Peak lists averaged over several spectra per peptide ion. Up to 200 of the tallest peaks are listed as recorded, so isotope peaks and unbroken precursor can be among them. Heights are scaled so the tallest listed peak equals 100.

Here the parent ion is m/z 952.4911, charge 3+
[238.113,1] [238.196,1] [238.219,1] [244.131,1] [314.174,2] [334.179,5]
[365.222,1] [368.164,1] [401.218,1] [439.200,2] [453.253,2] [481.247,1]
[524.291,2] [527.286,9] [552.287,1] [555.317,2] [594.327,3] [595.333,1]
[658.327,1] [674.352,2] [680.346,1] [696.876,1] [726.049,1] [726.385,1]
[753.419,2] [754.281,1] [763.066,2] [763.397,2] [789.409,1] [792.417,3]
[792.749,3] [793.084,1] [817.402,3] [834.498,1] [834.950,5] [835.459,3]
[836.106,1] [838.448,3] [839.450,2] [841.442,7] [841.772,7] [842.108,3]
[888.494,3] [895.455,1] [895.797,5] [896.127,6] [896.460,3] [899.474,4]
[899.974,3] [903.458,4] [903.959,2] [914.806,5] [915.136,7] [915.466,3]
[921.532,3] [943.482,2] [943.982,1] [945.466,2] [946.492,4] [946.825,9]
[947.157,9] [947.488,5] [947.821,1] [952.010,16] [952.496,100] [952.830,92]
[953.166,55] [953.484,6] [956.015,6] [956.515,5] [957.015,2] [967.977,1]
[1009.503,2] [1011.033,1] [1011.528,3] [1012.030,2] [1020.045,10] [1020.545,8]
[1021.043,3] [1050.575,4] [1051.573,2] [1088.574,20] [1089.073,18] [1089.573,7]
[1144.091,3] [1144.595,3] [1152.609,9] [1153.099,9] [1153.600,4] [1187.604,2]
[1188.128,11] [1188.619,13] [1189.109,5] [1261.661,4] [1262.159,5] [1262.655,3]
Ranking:
- LGYFAQHQLEYLRADESPIQHLAR, near certain
Molecular formula: C129H195N37O37
Theoretical neutral mass: 2854.4515 Da
Bond coverage: 15 of 23
From protein: Probable ATP-binding protein YheS (yheS, P63389)
Protein positions: 377-400
Organism: Escherichia coli
Residues the ladder does not order: R13-D15, P18-R24
Ion assignments: b3 at 334.179; GYF internal at 368.164; GYFA internal at 439.200; a4 at 453.253; b4 at 481.247; a5 at 524.291; b5 at 552.287; b6 at 680.346; y12++ at 696.876; y13++ at 753.419; a7 at 789.409; b7 at 817.402; y7 at 834.498; y14++ at 834.950; y14++ isotope at 835.459; y21+++ at 841.442; y21+++ isotope at 841.772; y21+++ 2nd isotope at 842.108; y22+++ at 895.797; y22+++ isotope at 896.127; y22+++ 2nd isotope at 896.460; y15++ at 899.474; y15++ isotope at 899.974; b15++ at 903.458; b15++ isotope at 903.959; y23+++ at 914.806; y23+++ isotope at 915.136; y23+++ 2nd isotope at 915.466; y8 at 921.532; b8 at 945.466; precursor-H2O+++ at 946.492; precursor-NH3+++ at 946.825; precursor-NH3+++ isotope at 947.157; precursor-NH3+++ 2nd isotope at 947.488; precursor-NH3+++ 3rd isotope at 947.821; precursor+++ at 952.496; precursor+++ isotope at 952.830; precursor+++ 2nd isotope at 953.166; precursor+++ 3rd isotope at 953.484; y16++ at 956.015; y16++ isotope at 956.515; y16++ 2nd isotope at 957.015; b16++ at 967.977; y17-H2O++ at 1011.033; y17-H2O++ isotope at 1011.528; y17-H2O++ 2nd isotope at 1012.030; y17++ at 1020.045; y17++ isotope at 1020.545; y17++ 2nd isotope at 1021.043; y9 at 1050.575; y9 isotope at 1051.573; y18++ at 1088.574; y18++ isotope at 1089.073; y18++ 2nd isotope at 1089.573; y19-NH3++ at 1144.091; y19-NH3++ isotope at 1144.595; y19++ at 1152.609; y19++ isotope at 1153.099; y19++ 2nd isotope at 1153.600; b10 at 1187.604; y20++ at 1188.128; y20++ isotope at 1188.619; y20++ 2nd isotope at 1189.109; y21++ at 1261.661; y21++ isotope at 1262.159; y21++ 2nd isotope at 1262.655

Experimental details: Species: Escherichia coli. Fragmentation method: HCD.